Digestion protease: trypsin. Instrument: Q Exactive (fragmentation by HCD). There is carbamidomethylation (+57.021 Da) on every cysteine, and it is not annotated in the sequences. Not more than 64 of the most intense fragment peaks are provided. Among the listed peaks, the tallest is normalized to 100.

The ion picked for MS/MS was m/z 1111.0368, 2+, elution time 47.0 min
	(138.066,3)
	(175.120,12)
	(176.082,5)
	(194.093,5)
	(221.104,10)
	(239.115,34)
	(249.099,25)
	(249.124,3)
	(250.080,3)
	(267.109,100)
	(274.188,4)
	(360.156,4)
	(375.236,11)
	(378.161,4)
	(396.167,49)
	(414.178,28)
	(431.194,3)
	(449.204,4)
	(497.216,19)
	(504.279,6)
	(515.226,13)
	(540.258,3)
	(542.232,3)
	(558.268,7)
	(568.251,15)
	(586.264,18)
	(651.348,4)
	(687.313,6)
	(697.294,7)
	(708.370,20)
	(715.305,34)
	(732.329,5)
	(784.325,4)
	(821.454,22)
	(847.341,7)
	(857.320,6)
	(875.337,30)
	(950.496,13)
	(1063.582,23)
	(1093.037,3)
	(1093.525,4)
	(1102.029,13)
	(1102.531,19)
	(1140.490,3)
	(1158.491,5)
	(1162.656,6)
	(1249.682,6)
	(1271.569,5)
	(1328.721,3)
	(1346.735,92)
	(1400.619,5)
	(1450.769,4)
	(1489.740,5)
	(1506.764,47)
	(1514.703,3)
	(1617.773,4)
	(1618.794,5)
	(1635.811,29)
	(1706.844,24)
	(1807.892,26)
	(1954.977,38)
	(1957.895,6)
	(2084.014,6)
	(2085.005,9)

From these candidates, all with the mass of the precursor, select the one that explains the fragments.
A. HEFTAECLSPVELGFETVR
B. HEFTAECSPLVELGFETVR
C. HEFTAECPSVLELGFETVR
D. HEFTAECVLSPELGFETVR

Answer: C
Count of matched b and y ions: 23 for A, 24 for B, 27 for C and 23 for D.

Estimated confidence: 0.99
Marked peaks:
mz,ion
175.12,y(1)
274.19,y(2)
375.24,y(3)
504.28,y(4)
651.35,y(5)
708.37,y(6)
821.45,y(7)
950.50,y(8)
1063.58,y(9)
1162.66,y(10)
1249.68,y(11)
1346.74,y(12)
1506.76,y(13)
1635.81,y(14)
1706.84,y(15)
1807.89,y(16)
1954.98,y(17)
2084.01,y(18)
267.11,b(2)
414.18,b(3)
515.23,b(4)
586.26,b(5)
715.31,b(6)
875.34,b(7)
1158.49,b(10)
1271.57,b(11)
1400.62,b(12)
1328.72,y(12)-18
1489.74,y(13)-17
1618.79,y(14)-17
249.10,b(2)-18
396.17,b(3)-18
497.22,b(4)-18
568.25,b(5)-18
697.29,b(6)-18
857.32,b(7)-18
1140.49,b(10)-18
239.12,a(2)
558.27,a(5)
687.31,a(6)
847.34,a(7)
1102.03,parent-18^2
1102.53,parent-17^2
249.12,int(FT)
449.20,int(EFTA)
2085.01,y(18) isotope